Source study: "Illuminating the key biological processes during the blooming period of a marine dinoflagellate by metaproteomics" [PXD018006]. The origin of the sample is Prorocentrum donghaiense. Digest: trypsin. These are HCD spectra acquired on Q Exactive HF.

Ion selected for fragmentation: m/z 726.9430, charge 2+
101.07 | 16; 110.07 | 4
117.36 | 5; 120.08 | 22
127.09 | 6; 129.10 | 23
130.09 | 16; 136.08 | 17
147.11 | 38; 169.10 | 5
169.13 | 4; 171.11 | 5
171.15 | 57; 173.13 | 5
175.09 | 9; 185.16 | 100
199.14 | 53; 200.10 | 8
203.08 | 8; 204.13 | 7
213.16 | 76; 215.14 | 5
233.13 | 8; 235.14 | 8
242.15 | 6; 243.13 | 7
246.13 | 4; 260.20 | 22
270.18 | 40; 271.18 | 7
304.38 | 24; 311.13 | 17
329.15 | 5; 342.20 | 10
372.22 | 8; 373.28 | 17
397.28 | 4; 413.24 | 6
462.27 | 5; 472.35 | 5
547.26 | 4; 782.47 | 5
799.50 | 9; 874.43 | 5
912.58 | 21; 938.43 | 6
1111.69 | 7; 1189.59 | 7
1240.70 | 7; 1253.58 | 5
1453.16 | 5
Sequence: VLEAQLQQAVLLK - 0.99
Modifications: none; Molecular formula: C66H117N17O19; Precursor error: +0.2 ppm; Share of listed intensity explained: 56%; Bonds covered: 9 of 12
Annotated peaks: y1 147.11, y2 260.20, y3 373.28, y4 472.35, y7 799.50, y8 912.58, y10 1111.69, y11 1240.70, b2 213.16, b3 342.20, b4 413.24, y1-H2O 129.10, y1-NH3 130.09, y7-NH3 782.47, a2 185.16, internal AV 171.11, internal AQ 200.10, internal LE-CO 215.14, internal QL 242.15, internal LE 243.13, internal EAQ-H2O 311.13, internal EAQ 329.15, internal AVLL 397.28, Imm-Q 101.07